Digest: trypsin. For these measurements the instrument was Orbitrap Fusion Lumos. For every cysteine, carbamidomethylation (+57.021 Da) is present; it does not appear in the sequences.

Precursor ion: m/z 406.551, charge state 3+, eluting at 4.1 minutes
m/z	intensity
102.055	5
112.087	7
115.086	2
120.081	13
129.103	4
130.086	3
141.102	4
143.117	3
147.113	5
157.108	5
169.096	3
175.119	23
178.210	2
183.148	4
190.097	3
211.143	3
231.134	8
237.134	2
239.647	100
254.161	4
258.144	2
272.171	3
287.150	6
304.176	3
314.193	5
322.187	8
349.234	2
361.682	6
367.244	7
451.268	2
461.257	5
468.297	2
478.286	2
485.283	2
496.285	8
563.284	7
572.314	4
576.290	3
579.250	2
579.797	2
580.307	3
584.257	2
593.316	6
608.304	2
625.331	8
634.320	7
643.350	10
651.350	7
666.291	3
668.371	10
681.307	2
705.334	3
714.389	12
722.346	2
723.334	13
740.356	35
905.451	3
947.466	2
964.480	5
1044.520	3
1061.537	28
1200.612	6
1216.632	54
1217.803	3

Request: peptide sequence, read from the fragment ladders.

The precursor has m/z 406.551 and charge 3+, which gives a neutral mass of 1216.631 Da.

y-ion series, C-terminus onward, starting at 19.018 (water plus a proton):
y1 175.119: +156.101 = R
y3 478.286: +303.167 = a gap that may be F + R (this step gives no order)
y4 593.316: +115.030 = D
y? 964.480: +371.164 = a gap, not read here
y? 1061.537: +97.057 = P
Gap between the last y ion and the whole peptide (MH+): 156.10 = R

b series from the N-terminal end, starting value H+ (1.007):
b2 254.161: +253.154 = a gap that may be P + R (this step gives no order)
b3 367.244: +113.083 = L/I
b4 496.285: +129.041 = E
b5 625.331: +129.046 = E
b6 740.356: +115.025 = D
Subtracting water and the last b ion from MH+: 459.27 = a gap, not read here

Combined: RPLEED[303.167]R. These steps give only the mass of each gap. Mass does not tell L from I, so L stands for either.

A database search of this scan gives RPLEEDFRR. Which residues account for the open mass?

FR weighs 303.170, for the gap of 303.167.
Calculated mass 1216.631 Da; observed 1216.631 Da.

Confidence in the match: 99%
Peak assignments: y1+ = 175.12, y3+ = 478.29, y3++ = 239.65, y4+ = 593.32, y5++ = 361.68, y7+ = 964.48, y8+ = 1061.54, b2+ = 254.16, b3+ = 367.24, b4+ = 496.29, b5+ = 625.33, b6+ = 740.36, y1-H2O+ = 157.11, y2-NH3+ = 314.19, y3-NH3+ = 461.26, y3-NH3++ = 231.13, y4-NH3+ = 576.29, y5-NH3+ = 705.33, y7-NH3+ = 947.47, y8-NH3+ = 1044.52, b2-NH3+ = 237.13, b3-H2O+ = 349.23, b5-NH3+ = 608.30, b6-NH3+ = 723.33, int PL-CO = 183.15, int PL = 211.14, int FR = 304.18, int PLEED = 584.26, E immonium = 102.06, R-NH3 immonium = 112.09, F immonium = 120.08